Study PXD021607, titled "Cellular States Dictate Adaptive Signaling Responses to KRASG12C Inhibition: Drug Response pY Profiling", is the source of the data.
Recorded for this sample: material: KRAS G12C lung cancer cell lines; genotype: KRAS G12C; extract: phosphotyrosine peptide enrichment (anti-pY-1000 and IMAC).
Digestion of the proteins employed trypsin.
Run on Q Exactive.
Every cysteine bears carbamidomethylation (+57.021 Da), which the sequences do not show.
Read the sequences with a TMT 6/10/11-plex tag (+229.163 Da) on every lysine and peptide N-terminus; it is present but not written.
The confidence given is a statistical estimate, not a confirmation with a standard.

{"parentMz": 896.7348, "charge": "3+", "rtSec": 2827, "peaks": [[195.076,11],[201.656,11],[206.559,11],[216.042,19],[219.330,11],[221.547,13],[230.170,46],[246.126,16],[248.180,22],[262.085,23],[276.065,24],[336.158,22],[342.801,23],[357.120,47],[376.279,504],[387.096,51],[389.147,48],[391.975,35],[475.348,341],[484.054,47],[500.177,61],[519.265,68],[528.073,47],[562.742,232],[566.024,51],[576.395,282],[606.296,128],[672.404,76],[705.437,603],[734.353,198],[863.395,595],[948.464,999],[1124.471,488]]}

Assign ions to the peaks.
Y(ph) immonium	216.042
intact tag	230.170
internal NM[+15.9949]	262.085
internal DC	276.065
internal LY[+79.9663]	357.120
y1	376.279
y2	475.348
b3	519.265
y3	576.395
b4	606.296
y4	705.437
b5	734.353
b6	863.395
y5	948.464
b8	1124.471

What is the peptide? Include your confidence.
{"DSSSQENM[+15.9949]VEDCLY[+79.9663]ETVK": 0.99}

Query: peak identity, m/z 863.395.
At m/z 863.395: b6, corresponding to the first 6 residues (DSSSQE), charge 1+.